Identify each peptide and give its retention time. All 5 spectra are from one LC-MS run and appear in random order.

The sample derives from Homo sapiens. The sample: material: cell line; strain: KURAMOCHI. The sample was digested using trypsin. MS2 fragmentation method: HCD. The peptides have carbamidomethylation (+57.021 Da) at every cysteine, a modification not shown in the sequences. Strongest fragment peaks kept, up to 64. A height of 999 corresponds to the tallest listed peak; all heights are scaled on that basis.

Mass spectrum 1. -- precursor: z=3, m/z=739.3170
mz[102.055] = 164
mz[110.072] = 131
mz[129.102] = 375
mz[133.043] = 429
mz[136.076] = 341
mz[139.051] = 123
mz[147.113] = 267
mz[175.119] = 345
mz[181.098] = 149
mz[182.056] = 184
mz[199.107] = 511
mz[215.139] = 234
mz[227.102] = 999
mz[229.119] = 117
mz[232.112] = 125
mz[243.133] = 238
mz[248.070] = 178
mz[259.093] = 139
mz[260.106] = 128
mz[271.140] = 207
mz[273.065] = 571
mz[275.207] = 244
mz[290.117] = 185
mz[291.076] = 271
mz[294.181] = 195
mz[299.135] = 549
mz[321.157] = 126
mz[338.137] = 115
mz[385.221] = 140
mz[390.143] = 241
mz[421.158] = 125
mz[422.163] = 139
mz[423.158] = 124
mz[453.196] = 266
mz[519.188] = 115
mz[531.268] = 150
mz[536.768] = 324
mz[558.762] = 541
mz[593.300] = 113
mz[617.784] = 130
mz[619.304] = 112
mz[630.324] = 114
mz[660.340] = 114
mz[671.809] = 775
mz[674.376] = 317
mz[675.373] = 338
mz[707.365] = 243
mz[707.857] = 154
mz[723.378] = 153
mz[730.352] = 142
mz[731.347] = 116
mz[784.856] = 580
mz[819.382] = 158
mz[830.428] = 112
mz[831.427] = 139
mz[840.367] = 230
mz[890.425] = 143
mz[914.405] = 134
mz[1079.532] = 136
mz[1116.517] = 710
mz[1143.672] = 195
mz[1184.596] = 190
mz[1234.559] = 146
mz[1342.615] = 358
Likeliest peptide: (carb)-SCVEEPEPEPEAAEGDGDKK
Estimated confidence: 99%
Competing matches: -
Identified fragments:
mz[102.055] = 164 <E immonium>
mz[110.072] = 131 <?>
mz[129.102] = 375 <y1-H2O>
mz[133.043] = 429 <C(cam) immonium>
mz[136.076] = 341 <?>
mz[139.051] = 123 <?>
mz[147.113] = 267 <y1>
mz[175.119] = 345 <?>
mz[181.098] = 149 <?>
mz[182.056] = 184 <?>
mz[199.107] = 511 <?>
mz[215.139] = 234 <?>
mz[227.102] = 999 <?>
mz[229.119] = 117 <?>
mz[232.112] = 125 <?>
mz[243.133] = 238 <?>
mz[248.070] = 178 <?>
mz[259.093] = 139 <?>
mz[260.106] = 128 <?>
mz[271.140] = 207 <?>
mz[273.065] = 571 <b2-H2O>
mz[275.207] = 244 <y2>
mz[290.117] = 185 <?>
mz[291.076] = 271 <b2>
mz[294.181] = 195 <?>
mz[299.135] = 549 <?>
mz[321.157] = 126 <?>
mz[338.137] = 115 <?>
mz[385.221] = 140 <?>
mz[390.143] = 241 <b3>
mz[421.158] = 125 <?>
mz[422.163] = 139 <?>
mz[423.158] = 124 <?>
mz[453.196] = 266 <internal EPEP>
mz[519.188] = 115 <b4>
mz[531.268] = 150 <?>
mz[536.768] = 324 <?>
mz[558.762] = 541 <y11++>
mz[593.300] = 113 <?>
mz[617.784] = 130 <?>
mz[619.304] = 112 <y6>
mz[630.324] = 114 <?>
mz[660.340] = 114 <?>
mz[671.809] = 775 <y13++>
mz[674.376] = 317 <?>
mz[675.373] = 338 <?>
mz[707.365] = 243 <?>
mz[707.857] = 154 <?>
mz[723.378] = 153 <?>
mz[730.352] = 142 <?>
mz[731.347] = 116 <?>
mz[784.856] = 580 <y15++>
mz[819.382] = 158 <y8>
mz[830.428] = 112 <?>
mz[831.427] = 139 <?>
mz[840.367] = 230 <y16-H2O++>
mz[890.425] = 143 <y9>
mz[914.405] = 134 <?>
mz[1079.532] = 136 <?>
mz[1116.517] = 710 <y11>
mz[1143.672] = 195 <?>
mz[1184.596] = 190 <?>
mz[1234.559] = 146 <?>
mz[1342.615] = 358 <y13>
RT (min): 82.3

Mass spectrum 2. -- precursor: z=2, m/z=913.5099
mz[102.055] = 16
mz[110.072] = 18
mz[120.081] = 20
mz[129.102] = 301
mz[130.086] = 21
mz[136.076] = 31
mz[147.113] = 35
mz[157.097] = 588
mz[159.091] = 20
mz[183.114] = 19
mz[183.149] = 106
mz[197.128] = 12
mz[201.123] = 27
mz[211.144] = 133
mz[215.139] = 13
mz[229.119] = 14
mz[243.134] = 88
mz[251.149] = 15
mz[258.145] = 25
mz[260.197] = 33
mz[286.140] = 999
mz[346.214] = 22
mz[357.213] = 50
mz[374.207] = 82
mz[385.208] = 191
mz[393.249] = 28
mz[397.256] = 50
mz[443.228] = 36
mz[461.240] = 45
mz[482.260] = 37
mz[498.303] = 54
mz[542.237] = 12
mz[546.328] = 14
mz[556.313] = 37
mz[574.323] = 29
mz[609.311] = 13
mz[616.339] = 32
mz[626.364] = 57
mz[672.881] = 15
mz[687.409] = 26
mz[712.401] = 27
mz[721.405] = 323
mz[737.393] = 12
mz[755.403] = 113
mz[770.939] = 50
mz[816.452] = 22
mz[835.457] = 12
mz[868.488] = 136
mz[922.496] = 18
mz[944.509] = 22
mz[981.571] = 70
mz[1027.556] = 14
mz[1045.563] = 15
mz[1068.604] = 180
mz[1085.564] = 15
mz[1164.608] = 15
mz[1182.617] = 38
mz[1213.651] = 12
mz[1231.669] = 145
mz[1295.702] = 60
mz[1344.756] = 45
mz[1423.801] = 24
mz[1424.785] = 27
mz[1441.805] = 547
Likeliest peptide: (carb)-IEVPLYSLLEQTHLK
Estimated confidence: 99%
Competing matches: -
Identified fragments:
mz[102.055] = 16 <E immonium>
mz[110.072] = 18 <H immonium>
mz[120.081] = 20 <?>
mz[129.102] = 301 <a1>
mz[130.086] = 21 <y1-NH3>
mz[136.076] = 31 <Y immonium>
mz[147.113] = 35 <y1>
mz[157.097] = 588 <b1>
mz[159.091] = 20 <?>
mz[183.114] = 19 <internal SL-H2O>
mz[183.149] = 106 <internal PL-CO>
mz[197.128] = 12 <internal VP>
mz[201.123] = 27 <internal SL>
mz[211.144] = 133 <internal PL>
mz[215.139] = 13 <internal LE-CO>
mz[229.119] = 14 <internal EV>
mz[243.134] = 88 <internal LE>
mz[251.149] = 15 <internal HL>
mz[258.145] = 25 <a2>
mz[260.197] = 33 <y2>
mz[286.140] = 999 <b2>
mz[346.214] = 22 <?>
mz[357.213] = 50 <a3>
mz[374.207] = 82 <internal PLY>
mz[385.208] = 191 <b3>
mz[393.249] = 28 <?>
mz[397.256] = 50 <y3>
mz[443.228] = 36 <?>
mz[461.240] = 45 <internal PLYS>
mz[482.260] = 37 <b4>
mz[498.303] = 54 <y4>
mz[542.237] = 12 <?>
mz[546.328] = 14 <?>
mz[556.313] = 37 <?>
mz[574.323] = 29 <internal PLYSL>
mz[609.311] = 13 <?>
mz[616.339] = 32 <y10++>
mz[626.364] = 57 <y5>
mz[672.881] = 15 <y11++>
mz[687.409] = 26 <internal PLYSLL>
mz[712.401] = 27 <y12-H2O++>
mz[721.405] = 323 <y12++>
mz[737.393] = 12 <y6-H2O>
mz[755.403] = 113 <y6>
mz[770.939] = 50 <y13++>
mz[816.452] = 22 <?>
mz[835.457] = 12 <y14++>
mz[868.488] = 136 <y7>
mz[922.496] = 18 <?>
mz[944.509] = 22 <?>
mz[981.571] = 70 <y8>
mz[1027.556] = 14 <?>
mz[1045.563] = 15 <?>
mz[1068.604] = 180 <y9>
mz[1085.564] = 15 <?>
mz[1164.608] = 15 <?>
mz[1182.617] = 38 <?>
mz[1213.651] = 12 <y10-H2O>
mz[1231.669] = 145 <y10>
mz[1295.702] = 60 <?>
mz[1344.756] = 45 <y11>
mz[1423.801] = 24 <y12-H2O>
mz[1424.785] = 27 <y12-NH3>
mz[1441.805] = 547 <y12>
RT (min): 248.0

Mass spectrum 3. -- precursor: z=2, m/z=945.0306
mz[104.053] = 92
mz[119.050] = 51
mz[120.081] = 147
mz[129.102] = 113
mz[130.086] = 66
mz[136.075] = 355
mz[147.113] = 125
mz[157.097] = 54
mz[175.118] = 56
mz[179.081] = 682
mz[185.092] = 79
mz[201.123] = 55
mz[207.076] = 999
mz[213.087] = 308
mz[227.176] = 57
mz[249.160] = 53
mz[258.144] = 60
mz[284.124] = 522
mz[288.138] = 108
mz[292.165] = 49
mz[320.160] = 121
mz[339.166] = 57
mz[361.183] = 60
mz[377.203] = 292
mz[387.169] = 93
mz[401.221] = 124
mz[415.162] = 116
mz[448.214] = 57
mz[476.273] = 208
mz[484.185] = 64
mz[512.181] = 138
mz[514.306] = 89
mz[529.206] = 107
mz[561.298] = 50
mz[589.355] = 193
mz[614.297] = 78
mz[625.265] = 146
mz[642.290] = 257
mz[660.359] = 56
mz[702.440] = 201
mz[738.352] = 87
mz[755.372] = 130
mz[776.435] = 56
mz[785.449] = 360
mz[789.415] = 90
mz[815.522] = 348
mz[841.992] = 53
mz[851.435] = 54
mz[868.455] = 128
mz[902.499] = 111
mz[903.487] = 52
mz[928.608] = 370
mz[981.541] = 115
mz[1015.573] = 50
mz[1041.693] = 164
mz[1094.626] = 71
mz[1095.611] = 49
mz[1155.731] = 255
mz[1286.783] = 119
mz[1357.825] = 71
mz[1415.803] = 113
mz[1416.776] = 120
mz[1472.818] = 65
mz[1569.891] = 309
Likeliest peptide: (carb)-YIPDAMNLILLLVTEK
Estimated confidence: 99%
Competing matches: -
Identified fragments:
mz[104.053] = 92 <M immonium>
mz[119.050] = 51 <?>
mz[120.081] = 147 <?>
mz[129.102] = 113 <y1-H2O>
mz[130.086] = 66 <y1-NH3>
mz[136.075] = 355 <Y immonium>
mz[147.113] = 125 <y1>
mz[157.097] = 54 <?>
mz[175.118] = 56 <?>
mz[179.081] = 682 <a1>
mz[185.092] = 79 <internal PD-CO>
mz[201.123] = 55 <internal VT>
mz[207.076] = 999 <b1>
mz[213.087] = 308 <internal PD>
mz[227.176] = 57 <internal LI>
mz[249.160] = 53 <?>
mz[258.144] = 60 <y2-H2O>
mz[284.124] = 522 <internal PDA>
mz[288.138] = 108 <?>
mz[292.165] = 49 <a2>
mz[320.160] = 121 <b2>
mz[339.166] = 57 <?>
mz[361.183] = 60 <?>
mz[377.203] = 292 <y3>
mz[387.169] = 93 <?>
mz[401.221] = 124 <?>
mz[415.162] = 116 <internal PDAM>
mz[448.214] = 57 <?>
mz[476.273] = 208 <y4>
mz[484.185] = 64 <?>
mz[512.181] = 138 <?>
mz[514.306] = 89 <?>
mz[529.206] = 107 <internal PDAMN>
mz[561.298] = 50 <?>
mz[589.355] = 193 <y5>
mz[614.297] = 78 <?>
mz[625.265] = 146 <?>
mz[642.290] = 257 <internal PDAMNL>
mz[660.359] = 56 <?>
mz[702.440] = 201 <y6>
mz[738.352] = 87 <?>
mz[755.372] = 130 <?>
mz[776.435] = 56 <?>
mz[785.449] = 360 <y14++>
mz[789.415] = 90 <?>
mz[815.522] = 348 <y7>
mz[841.992] = 53 <y15++>
mz[851.435] = 54 <?>
mz[868.455] = 128 <?>
mz[902.499] = 111 <?>
mz[903.487] = 52 <?>
mz[928.608] = 370 <y8>
mz[981.541] = 115 <?>
mz[1015.573] = 50 <?>
mz[1041.693] = 164 <y9>
mz[1094.626] = 71 <?>
mz[1095.611] = 49 <?>
mz[1155.731] = 255 <y10>
mz[1286.783] = 119 <y11>
mz[1357.825] = 71 <?>
mz[1415.803] = 113 <?>
mz[1416.776] = 120 <?>
mz[1472.818] = 65 <?>
mz[1569.891] = 309 <y14>
RT (min): 261.2

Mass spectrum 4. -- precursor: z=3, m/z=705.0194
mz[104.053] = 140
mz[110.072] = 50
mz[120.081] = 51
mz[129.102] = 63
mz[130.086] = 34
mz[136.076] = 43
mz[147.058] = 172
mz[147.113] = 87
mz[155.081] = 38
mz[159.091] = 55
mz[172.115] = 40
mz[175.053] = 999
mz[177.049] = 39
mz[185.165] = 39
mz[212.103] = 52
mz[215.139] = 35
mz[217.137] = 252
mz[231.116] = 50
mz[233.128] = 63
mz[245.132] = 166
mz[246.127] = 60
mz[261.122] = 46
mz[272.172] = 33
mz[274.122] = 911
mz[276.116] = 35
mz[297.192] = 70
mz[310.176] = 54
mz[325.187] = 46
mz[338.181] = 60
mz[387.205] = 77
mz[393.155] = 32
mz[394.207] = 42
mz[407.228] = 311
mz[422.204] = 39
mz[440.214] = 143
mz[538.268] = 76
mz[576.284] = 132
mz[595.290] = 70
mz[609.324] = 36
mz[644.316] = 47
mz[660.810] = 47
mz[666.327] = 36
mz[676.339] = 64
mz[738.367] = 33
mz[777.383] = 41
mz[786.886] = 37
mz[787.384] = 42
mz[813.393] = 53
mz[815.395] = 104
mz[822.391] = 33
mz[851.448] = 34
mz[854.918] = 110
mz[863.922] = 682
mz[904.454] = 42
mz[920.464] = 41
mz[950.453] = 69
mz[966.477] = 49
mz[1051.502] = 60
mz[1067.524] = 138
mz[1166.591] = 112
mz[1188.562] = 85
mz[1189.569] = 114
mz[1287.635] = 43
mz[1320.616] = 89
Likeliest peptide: (carb)-MVIPGGIDVHTHFQMPYK
Estimated confidence: 99%
Competing matches: -
Identified fragments:
mz[104.053] = 140 <M immonium>
mz[110.072] = 50 <H immonium>
mz[120.081] = 51 <F immonium>
mz[129.102] = 63 <y1-H2O>
mz[130.086] = 34 <y1-NH3>
mz[136.076] = 43 <Y immonium>
mz[147.058] = 172 <a1>
mz[147.113] = 87 <y1>
mz[155.081] = 38 <internal PG>
mz[159.091] = 55 <?>
mz[172.115] = 40 <?>
mz[175.053] = 999 <b1>
mz[177.049] = 39 <?>
mz[185.165] = 39 <?>
mz[212.103] = 52 <internal PGG>
mz[215.139] = 35 <?>
mz[217.137] = 252 <?>
mz[231.116] = 50 <?>
mz[233.128] = 63 <?>
mz[245.132] = 166 <?>
mz[246.127] = 60 <a2>
mz[261.122] = 46 <y4-NH3++>
mz[272.172] = 33 <?>
mz[274.122] = 911 <b2>
mz[276.116] = 35 <?>
mz[297.192] = 70 <?>
mz[310.176] = 54 <y2>
mz[325.187] = 46 <internal IPGG>
mz[338.181] = 60 <internal VHT>
mz[387.205] = 77 <b3>
mz[393.155] = 32 <?>
mz[394.207] = 42 <?>
mz[407.228] = 311 <y3>
mz[422.204] = 39 <?>
mz[440.214] = 143 <internal PGGID>
mz[538.268] = 76 <y4>
mz[576.284] = 132 <y15+++>
mz[595.290] = 70 <?>
mz[609.324] = 36 <?>
mz[644.316] = 47 <y10++>
mz[660.810] = 47 <?>
mz[666.327] = 36 <y5>
mz[676.339] = 64 <?>
mz[738.367] = 33 <?>
mz[777.383] = 41 <?>
mz[786.886] = 37 <y13++>
mz[787.384] = 42 <y13++ 13C>
mz[813.393] = 53 <y6>
mz[815.395] = 104 <y14++>
mz[822.391] = 33 <?>
mz[851.448] = 34 <?>
mz[854.918] = 110 <y15-H2O++>
mz[863.922] = 682 <y15++>
mz[904.454] = 42 <?>
mz[920.464] = 41 <y16++>
mz[950.453] = 69 <y7>
mz[966.477] = 49 <?>
mz[1051.502] = 60 <y8>
mz[1067.524] = 138 <?>
mz[1166.591] = 112 <?>
mz[1188.562] = 85 <y9>
mz[1189.569] = 114 <y9 13C>
mz[1287.635] = 43 <y10>
mz[1320.616] = 89 <?>
RT (min): 212.8

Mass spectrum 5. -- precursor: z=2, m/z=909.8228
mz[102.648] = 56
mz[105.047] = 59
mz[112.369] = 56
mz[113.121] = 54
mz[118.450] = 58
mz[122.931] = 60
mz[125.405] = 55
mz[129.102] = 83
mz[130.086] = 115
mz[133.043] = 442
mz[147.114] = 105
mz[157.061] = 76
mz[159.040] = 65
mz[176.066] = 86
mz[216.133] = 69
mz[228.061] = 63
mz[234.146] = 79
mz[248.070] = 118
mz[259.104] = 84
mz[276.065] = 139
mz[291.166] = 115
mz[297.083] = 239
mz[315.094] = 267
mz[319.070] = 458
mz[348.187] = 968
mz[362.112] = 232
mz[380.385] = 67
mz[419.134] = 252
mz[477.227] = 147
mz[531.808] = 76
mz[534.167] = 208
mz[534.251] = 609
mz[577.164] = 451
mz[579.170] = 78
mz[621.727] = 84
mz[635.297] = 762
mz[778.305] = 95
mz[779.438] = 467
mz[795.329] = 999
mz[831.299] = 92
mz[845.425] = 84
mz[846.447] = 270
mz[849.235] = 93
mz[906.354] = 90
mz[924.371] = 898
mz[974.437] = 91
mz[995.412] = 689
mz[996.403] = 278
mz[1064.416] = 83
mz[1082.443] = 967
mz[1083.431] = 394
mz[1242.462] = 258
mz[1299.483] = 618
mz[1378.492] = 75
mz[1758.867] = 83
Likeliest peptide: (carb)-DCSNGCSAECTGEGGSK
Estimated confidence: 99%
Competing matches: -
Identified fragments:
mz[102.648] = 56 <?>
mz[105.047] = 59 <?>
mz[112.369] = 56 <?>
mz[113.121] = 54 <?>
mz[118.450] = 58 <?>
mz[122.931] = 60 <?>
mz[125.405] = 55 <?>
mz[129.102] = 83 <y1-H2O>
mz[130.086] = 115 <y1-NH3>
mz[133.043] = 442 <C(cam) immonium>
mz[147.114] = 105 <y1>
mz[157.061] = 76 <?>
mz[159.040] = 65 <b1>
mz[176.066] = 86 <?>
mz[216.133] = 69 <y2-H2O>
mz[228.061] = 63 <?>
mz[234.146] = 79 <y2>
mz[248.070] = 118 <internal CS>
mz[259.104] = 84 <internal SNG>
mz[276.065] = 139 <?>
mz[291.166] = 115 <y3>
mz[297.083] = 239 <?>
mz[315.094] = 267 <?>
mz[319.070] = 458 <b2>
mz[348.187] = 968 <y4>
mz[362.112] = 232 <internal CSN>
mz[380.385] = 67 <?>
mz[419.134] = 252 <internal CSNG>
mz[477.227] = 147 <y5>
mz[531.808] = 76 <?>
mz[534.167] = 208 <?>
mz[534.251] = 609 <y6>
mz[577.164] = 451 <b5>
mz[579.170] = 78 <?>
mz[621.727] = 84 <?>
mz[635.297] = 762 <y7>
mz[778.305] = 95 <y8-NH3>
mz[779.438] = 467 <?>
mz[795.329] = 999 <y8>
mz[831.299] = 92 <?>
mz[845.425] = 84 <?>
mz[846.447] = 270 <?>
mz[849.235] = 93 <?>
mz[906.354] = 90 <y9-H2O>
mz[924.371] = 898 <y9>
mz[974.437] = 91 <?>
mz[995.412] = 689 <y10>
mz[996.403] = 278 <?>
mz[1064.416] = 83 <y11-H2O>
mz[1082.443] = 967 <y11>
mz[1083.431] = 394 <?>
mz[1242.462] = 258 <y12>
mz[1299.483] = 618 <y13>
mz[1378.492] = 75 <?>
mz[1758.867] = 83 <?>
RT (min): 31.2